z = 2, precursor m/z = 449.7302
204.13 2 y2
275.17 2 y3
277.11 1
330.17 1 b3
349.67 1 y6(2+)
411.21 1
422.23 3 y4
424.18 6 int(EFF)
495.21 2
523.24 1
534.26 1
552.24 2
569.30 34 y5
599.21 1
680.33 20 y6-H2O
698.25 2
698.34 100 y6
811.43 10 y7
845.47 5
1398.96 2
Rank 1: SLEFFAGK
Estimated confidence: very strong, 99%
Next best: n/a
Modifications: none | Chemical formula: C43H63N9O12 | Monoisotopic mass: 897.4596 Da | Intensity explained: 91% | Bond coverage: 6 of 7 | Organism: Periconia digitata

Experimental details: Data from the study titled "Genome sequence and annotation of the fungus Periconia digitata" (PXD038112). Species: Periconia digitata. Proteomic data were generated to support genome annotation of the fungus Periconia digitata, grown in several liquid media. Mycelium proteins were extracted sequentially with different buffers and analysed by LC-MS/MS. Recorded for this sample: strain: Y3 (CNCM I-4278); material: mycelium. The proteins had been digested by trypsin. Measured on timsTOF Pro.